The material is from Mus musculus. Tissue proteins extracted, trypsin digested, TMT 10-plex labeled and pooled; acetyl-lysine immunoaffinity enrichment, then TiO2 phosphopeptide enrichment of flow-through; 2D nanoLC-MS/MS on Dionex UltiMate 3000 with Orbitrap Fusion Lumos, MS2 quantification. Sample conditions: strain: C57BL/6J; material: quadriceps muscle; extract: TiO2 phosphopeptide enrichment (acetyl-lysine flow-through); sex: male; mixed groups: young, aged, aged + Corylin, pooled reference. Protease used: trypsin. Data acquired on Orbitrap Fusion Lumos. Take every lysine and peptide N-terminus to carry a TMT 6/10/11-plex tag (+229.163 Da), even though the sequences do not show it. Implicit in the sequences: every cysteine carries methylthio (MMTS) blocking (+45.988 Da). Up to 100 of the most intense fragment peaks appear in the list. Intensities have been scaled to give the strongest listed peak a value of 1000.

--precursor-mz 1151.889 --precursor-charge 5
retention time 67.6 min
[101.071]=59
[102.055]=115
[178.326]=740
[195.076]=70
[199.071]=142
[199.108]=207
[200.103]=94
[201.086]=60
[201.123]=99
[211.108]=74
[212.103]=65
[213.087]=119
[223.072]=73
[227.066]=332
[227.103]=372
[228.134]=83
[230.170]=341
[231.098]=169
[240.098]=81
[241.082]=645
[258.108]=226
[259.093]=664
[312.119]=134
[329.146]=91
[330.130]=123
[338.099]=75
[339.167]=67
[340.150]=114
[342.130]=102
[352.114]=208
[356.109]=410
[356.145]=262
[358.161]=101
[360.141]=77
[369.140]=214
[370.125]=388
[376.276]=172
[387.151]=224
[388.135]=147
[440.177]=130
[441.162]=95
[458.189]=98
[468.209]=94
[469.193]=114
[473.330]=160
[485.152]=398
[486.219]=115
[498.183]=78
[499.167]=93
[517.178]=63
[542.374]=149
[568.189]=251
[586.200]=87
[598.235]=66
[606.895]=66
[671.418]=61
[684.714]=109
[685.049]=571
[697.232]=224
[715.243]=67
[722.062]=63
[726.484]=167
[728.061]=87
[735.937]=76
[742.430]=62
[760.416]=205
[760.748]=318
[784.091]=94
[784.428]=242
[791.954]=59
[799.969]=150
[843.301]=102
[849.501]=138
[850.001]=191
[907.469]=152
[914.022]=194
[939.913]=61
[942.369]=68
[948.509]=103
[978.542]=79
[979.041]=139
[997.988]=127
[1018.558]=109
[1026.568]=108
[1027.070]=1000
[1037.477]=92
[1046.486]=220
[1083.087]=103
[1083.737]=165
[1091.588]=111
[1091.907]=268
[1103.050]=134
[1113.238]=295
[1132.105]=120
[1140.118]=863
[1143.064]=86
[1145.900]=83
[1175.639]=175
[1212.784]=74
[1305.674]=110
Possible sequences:
  M[Oxidation]S[Phospho]DEET[Phospho]EQVEEQY[Phospho]EEEEEAQEEEVQEEEEVQEEEKPRPK, favoured
Observed mass: 5754.409 Da
Assignments: y1 +K at 376.276; y2 +P at 473.330; y4 +PR at 726.484; y5 +K at 1083.737; y5(2+) at 542.374; y6 +E at 1212.784; y6(2+) at 606.895; y7(2+) +E at 671.418; y8(2+) +E at 735.937; y9(2+) +Q at 799.969; y10(2+) +V at 849.501; y11(2+) +E at 914.022; y12(2+) +E at 978.542; Imm-Q at 101.071; Imm-E at 102.055; cleaved tag at 230.170; y10(2+) M+1 at 850.001; y12(2+) M+1 at 979.041